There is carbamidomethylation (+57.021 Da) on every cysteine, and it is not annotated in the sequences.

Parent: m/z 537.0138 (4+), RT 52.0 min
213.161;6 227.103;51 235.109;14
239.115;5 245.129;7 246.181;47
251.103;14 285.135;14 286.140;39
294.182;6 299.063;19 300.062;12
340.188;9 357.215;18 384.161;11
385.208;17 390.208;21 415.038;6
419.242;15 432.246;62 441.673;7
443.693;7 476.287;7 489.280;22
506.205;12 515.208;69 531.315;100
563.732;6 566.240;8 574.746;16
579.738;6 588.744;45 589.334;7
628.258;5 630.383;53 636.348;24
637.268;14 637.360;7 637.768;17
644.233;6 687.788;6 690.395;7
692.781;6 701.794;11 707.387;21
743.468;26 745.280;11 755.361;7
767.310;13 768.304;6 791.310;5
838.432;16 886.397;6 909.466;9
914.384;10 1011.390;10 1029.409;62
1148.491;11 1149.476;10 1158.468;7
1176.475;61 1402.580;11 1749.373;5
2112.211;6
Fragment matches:
- 531.315: y5+
- 515.208: b8++
- 432.246: y4+
- 1029.409: b8+
- 1176.475: b9+
- 630.383: y6+
- 227.103: PE internal
- 246.181: y2+
- 588.744: b9++
- 286.140: VGE internal
- 743.468: y7+
- 357.215: y3-H2O+
- 385.208: VVGE internal
- 637.768: b10++ isotope
- 285.135: b2+
- 637.268: b10++
- 767.310: b6+
- 506.205: b8-H2O++
- 384.161: b6++
- 1402.580: b11+
- 701.794: b11++
- 1011.390: b8-H2O+
- 914.384: b7+
- 340.188: PEL internal
- 245.129: FP internal
- 1158.468: b9-H2O+
- 692.781: b11-H2O++
- 579.738: b9-H2O++
- 213.161: LV internal
- 239.115: HT internal
- 628.258: b10-H2O++
Interpretation: FHTHDEFDFPELVVGEVK
Chance of being right: 99%
Other contenders: none
Molecular formula: C100H141N23O30
Protein: LOW QUALITY PROTEIN: uncharacterized protein LOC113512453 (LOC113512453, A0ABM3MXV7)
Precursor neutral mass: 2144.026 Da
Stretches of unproven order: F1-H2, T3-E6, G15-E16, V17-K18

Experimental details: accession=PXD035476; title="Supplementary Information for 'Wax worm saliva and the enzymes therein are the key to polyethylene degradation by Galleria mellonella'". The sample was prepared from Galleria mellonella. The study asks whether wax worm (Galleria mellonella larva) saliva and its enzymes oxidize and depolymerize polyethylene. Saliva proteins were profiled by shotgun proteomics, and fractions from size exclusion and ion exchange chromatography were analysed to narrow down candidate oxidases. Sample conditions: material: saliva; time: larva; medium: beeswax. The sample was digested using trypsin. For these measurements the instrument was Q Exactive HF.